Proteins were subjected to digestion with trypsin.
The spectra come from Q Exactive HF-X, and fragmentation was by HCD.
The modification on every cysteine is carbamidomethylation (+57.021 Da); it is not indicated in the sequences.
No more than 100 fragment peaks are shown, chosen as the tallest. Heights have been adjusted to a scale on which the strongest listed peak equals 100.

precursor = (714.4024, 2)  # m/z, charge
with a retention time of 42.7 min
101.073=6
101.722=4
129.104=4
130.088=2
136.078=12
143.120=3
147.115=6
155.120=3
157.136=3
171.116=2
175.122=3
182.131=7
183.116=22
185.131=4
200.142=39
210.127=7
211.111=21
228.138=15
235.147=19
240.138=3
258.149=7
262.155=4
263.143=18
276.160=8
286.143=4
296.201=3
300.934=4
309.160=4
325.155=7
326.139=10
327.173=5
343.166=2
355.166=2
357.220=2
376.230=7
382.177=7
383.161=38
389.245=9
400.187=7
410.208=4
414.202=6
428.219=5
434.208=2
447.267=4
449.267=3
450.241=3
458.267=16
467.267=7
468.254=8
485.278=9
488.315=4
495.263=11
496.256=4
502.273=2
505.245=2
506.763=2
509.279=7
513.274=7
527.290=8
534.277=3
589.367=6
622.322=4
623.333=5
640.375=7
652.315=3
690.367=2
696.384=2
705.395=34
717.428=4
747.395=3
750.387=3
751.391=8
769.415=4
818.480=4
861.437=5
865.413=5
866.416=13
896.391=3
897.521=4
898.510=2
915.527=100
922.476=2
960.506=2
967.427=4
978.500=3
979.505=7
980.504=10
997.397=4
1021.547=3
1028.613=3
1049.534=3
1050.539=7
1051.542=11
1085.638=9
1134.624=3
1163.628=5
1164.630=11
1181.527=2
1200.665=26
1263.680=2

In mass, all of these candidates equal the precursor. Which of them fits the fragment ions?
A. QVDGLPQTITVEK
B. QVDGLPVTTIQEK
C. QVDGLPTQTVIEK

Answer: C, QVDGLPTQTVIEK. How many b and y ions does each candidate match? 12 for A, 11 for B and 15 for C.

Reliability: secure, 99%
Identified fragments: 101.07 -> a1, 129.10 -> y1-H2O, 130.09 -> y1-NH3, 143.12 -> int(GL-CO), 147.12 -> y1, 171.12 -> int(GL), 200.14 -> a2, 210.13 -> b2-H2O, 211.11 -> b2-NH3, 228.14 -> b2, 258.15 -> y2-H2O, 276.16 -> y2, 286.14 -> int(DGL), 309.16 -> int(PTQ-H2O), 325.16 -> b3-H2O, 326.14 -> b3-NH3, 327.17 -> int(PTQ), 343.17 -> b3, 382.18 -> b4-H2O, 383.16 -> b4-NH3, 389.25 -> y3, 400.19 -> b4, 428.22 -> int(PTQT), 449.27 -> y8-H2O 2+, 458.27 -> y8 2+, 485.28 -> a5, 488.32 -> y4, 495.26 -> b5-H2O, 513.27 -> b5, 527.29 -> int(PTQTV), 589.37 -> y5, 640.38 -> int(PTQTVI), 705.40 -> parent-H2O 2+, 717.43 -> y6, 818.48 -> y7, 897.52 -> y8-H2O, 915.53 -> y8, 922.48 -> b9-H2O, 1021.55 -> b10-H2O, 1028.61 -> y9, 1085.64 -> y10, 1134.62 -> b11-H2O, 1200.67 -> y11, 1263.68 -> b12-H2O
Apparently also in the isolation window: YVLAIDQGTTSTR (2+), giving 175.12 -> y1, 263.14 -> b2, 376.23 -> b3, 447.27 -> b4, 622.32 -> y6, 750.39 -> y7, 865.41 -> y8, 978.50 -> y9, 1049.53 -> y10